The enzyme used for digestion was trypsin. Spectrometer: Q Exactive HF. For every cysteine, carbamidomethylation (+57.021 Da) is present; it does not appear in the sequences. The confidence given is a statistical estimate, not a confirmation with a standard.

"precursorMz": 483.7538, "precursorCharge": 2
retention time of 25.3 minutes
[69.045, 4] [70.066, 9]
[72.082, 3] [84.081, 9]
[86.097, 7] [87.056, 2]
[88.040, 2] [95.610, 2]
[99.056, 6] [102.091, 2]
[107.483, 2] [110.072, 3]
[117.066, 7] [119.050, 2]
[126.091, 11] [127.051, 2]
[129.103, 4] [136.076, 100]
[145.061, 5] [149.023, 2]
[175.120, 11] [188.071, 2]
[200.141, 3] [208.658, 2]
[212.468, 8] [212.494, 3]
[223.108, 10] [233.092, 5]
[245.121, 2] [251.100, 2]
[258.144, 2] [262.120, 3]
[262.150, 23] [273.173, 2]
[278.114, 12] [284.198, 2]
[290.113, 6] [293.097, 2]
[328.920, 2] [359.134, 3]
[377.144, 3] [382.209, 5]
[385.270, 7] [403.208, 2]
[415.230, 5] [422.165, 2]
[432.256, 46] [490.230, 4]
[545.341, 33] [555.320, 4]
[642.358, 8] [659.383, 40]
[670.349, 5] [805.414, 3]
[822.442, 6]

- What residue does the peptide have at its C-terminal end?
  It is arginine (R).

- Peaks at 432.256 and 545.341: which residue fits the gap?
  That is a gap of 113.085, so it matches leucine or isoleucine (L/I) (residue mass 113.084).

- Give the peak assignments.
  175.120 y1+, 262.150 y2+, 432.256 y3+, 545.341 y4+, 273.173 y4++, 659.383 y5+, 822.442 y6+, 145.061 b2+, 422.165 b4+, 245.121 y2-NH3+, 415.230 y3-NH3+, 642.358 y5-NH3+, 805.414 y6-NH3+, 403.208 y6-NH3++, 127.051 b2-H2O+, 290.113 b3-H2O+, 117.066 a2+, 258.144 K(ac)S internal, 278.114 YN internal, 284.198 IK(ac) internal, 86.097 immonium L/I, 87.056 immonium N, 126.091 immonium K(ac)-NH3, 136.076 immonium Y

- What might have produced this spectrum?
  #1 GSYNIK(ac)SR, very high

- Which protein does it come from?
  Rho GDP-dissociation inhibitor 1 (Arhgdia, Q99PT1), residues 173 to 180.

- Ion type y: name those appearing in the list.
  y1, y2, y3, y4, y5 and y6.